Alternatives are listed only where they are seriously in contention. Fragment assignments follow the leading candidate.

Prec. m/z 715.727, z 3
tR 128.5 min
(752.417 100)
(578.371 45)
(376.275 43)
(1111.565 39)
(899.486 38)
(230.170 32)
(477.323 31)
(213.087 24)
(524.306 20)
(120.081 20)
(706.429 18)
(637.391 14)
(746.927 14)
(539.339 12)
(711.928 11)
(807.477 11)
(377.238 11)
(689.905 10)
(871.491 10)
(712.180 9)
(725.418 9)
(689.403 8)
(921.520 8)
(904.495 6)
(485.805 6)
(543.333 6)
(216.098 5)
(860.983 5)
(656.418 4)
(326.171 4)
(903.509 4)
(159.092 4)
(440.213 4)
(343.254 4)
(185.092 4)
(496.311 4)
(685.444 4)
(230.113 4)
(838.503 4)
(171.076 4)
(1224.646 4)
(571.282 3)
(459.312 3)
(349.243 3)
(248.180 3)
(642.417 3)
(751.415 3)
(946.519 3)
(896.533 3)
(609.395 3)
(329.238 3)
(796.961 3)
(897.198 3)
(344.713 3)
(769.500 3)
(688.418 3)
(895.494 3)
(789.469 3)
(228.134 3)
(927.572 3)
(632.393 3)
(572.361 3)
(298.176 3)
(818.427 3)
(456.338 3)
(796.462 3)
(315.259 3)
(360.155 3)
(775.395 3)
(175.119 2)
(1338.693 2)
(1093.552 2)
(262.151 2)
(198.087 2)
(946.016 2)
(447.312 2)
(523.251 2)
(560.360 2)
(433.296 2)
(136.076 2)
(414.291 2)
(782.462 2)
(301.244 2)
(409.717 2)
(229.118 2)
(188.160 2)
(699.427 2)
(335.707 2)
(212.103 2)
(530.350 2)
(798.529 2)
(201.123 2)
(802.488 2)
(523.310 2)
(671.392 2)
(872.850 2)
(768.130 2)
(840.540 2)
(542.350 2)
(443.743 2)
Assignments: 120.08 = immonium F | 185.09 = internal PD-CO | 198.09 = internal NT-H2O | 201.12 = internal ID-CO | 212.10 = internal TQ-H2O | 213.09 = internal PD | 216.10 = internal NT | 228.13 = internal IN | 229.12 = internal ID | 230.11 = internal TQ | 230.17 = tag ion | 326.17 = internal PDI | 344.71 = y4-H2O^2 | 349.24 = a1 | 360.16 = internal DFP | 376.28 = y1 | 377.24 = b1 | 440.21 = internal PDIN | 459.31 = y2-H2O | 477.32 = y2 | 496.31 = a2 | 523.25 = internal FIDF | 524.31 = b2 | 560.36 = y3-H2O | 578.37 = y3 | 609.40 = a3 | 637.39 = b3 | 688.42 = y4-H2O | 689.40 = y4-NH3 | 706.43 = y4 | 752.42 = b4 | 789.47 = y5-H2O | 807.48 = y5 | 871.49 = a5 | 899.49 = b5 | 903.51 = y6-H2O | 904.50 = y6-NH3 | 921.52 = y6 | 1093.55 = b7-H2O | 1111.57 = b7 | 1224.65 = b8 | 1338.69 = b9
What it could be:
* (tmt)-FFIDFPDINTQTTK(tmt): 99%
Elemental formula: C95[13C]8H155N19[15N]2O28
Monoisotopic mass: 2144.1560 Da
Explained intensity: 73%
Precursor neutral mass: 2144.159 Da
Order not shown by the fragments: P6-D7

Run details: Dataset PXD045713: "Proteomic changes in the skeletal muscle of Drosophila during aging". Origin (species): Drosophila melanogaster. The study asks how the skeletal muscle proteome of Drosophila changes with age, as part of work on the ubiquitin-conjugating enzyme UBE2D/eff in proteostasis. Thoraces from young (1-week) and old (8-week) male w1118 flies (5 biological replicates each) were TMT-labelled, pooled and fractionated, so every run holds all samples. Conditions of this sample: run type: fraction series; strain: w1118; material: thorax (skeletal muscle), male; mixed conditions: age 1 week and 8 weeks; fraction: 11. The digestion used trypsin. Fragmentation by HCD; spectra measured on Orbitrap Fusion.